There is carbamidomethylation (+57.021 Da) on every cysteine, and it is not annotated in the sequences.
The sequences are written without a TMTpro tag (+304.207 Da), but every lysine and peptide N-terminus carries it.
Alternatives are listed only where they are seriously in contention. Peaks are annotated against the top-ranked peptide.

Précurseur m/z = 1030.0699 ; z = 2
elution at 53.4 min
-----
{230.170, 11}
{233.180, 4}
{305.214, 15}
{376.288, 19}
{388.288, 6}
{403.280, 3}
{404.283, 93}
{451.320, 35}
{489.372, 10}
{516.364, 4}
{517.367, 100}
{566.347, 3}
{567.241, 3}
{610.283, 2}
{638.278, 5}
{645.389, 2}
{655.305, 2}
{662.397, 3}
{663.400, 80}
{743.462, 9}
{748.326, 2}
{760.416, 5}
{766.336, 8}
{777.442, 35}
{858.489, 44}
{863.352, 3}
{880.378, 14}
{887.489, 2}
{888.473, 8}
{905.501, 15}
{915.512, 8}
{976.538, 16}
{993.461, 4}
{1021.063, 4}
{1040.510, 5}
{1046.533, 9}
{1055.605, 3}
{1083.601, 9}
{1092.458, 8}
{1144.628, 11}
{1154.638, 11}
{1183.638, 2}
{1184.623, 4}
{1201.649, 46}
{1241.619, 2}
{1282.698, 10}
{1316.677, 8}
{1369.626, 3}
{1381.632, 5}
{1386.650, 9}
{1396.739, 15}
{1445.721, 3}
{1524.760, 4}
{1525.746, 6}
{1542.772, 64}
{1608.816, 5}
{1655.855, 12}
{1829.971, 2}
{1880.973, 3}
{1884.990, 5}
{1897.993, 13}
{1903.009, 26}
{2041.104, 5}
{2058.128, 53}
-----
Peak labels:
305.214  tag ion
376.288  a1+
404.283  b1+
451.320  y1+
489.372  a2+
517.367  b2+
566.347  y2+
567.241  int. PEDGPA
645.389  y3-H2O+
663.400  y3+
743.462  b4+
760.416  y4-NH3+
777.442  y4+
858.489  b5+
887.489  y5-H2O+
888.473  y5-NH3+
905.501  y5+
915.512  b6+
976.538  y6+
1021.063  prec-H2O++
1055.605  a8+
1083.601  b8+
1144.628  y8+
1154.638  b9+
1183.638  y9-H2O+
1184.623  y9-NH3+
1201.649  y9+
1282.698  b10+
1316.677  y10+
1396.739  b11+
1445.721  y11+
1524.760  y12-H2O+
1525.746  y12-NH3+
1542.772  y12+
1608.816  b13+
1655.855  y13+
Best hit: VIPEDGPAAQNPDK 0.99
Mods: only the fixed ones
Monoisotopic mass: 2058.1243 Da
Precursor error: +0.5 ppm
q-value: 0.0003
Neutral mass: 2058.125 Da
Residues whose order the peaks leave open: P7-A8

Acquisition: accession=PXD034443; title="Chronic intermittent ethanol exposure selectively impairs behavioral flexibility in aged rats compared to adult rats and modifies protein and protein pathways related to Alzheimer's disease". Organism: Rattus norvegicus. Sample details: material: hippocampus; time: young adult (8 weeks old at start); tmt mix: ethanol gavage and water gavage rats; fraction: 19. Protease: trypsin. Measurements were performed with Q Exactive HF as the instrument.